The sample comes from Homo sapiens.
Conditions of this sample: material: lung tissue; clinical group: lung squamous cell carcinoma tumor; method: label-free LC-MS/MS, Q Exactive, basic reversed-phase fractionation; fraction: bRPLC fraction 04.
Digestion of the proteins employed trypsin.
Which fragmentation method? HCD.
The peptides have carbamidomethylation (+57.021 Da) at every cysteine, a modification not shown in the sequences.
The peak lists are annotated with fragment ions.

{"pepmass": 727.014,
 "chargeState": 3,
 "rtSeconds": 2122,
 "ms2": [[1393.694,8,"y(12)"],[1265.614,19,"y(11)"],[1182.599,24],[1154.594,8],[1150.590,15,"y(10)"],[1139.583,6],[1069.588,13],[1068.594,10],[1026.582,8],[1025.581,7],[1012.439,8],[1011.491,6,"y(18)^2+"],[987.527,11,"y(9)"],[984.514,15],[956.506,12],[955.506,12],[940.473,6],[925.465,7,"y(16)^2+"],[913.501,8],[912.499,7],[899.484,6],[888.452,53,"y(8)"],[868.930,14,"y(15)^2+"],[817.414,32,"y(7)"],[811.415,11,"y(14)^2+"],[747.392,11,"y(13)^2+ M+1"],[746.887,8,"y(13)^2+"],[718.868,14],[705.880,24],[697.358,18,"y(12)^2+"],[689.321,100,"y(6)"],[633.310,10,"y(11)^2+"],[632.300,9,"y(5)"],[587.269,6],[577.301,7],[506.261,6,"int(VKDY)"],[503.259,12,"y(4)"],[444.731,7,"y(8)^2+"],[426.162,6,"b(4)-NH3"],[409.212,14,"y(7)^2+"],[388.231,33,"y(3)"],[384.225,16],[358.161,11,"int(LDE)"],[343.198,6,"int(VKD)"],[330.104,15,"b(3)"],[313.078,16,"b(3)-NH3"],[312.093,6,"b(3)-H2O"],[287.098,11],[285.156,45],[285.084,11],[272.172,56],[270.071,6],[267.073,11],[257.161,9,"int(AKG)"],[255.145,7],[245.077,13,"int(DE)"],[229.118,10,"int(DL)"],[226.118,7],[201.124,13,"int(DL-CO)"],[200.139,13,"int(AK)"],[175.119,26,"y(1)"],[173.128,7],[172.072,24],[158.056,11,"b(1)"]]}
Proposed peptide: (carb)-NGDLDEVKDYVAKGEDVNR 0.99
Modified residues: carbamylation on the N-terminus | Monoisotopic mass: 2178.0189 Da | Intensity explained: 58% | Bond coverage: 16 of 18 | Protein's organism: Homo sapiens | Stretches of unproven order: G2-D3, V17-N18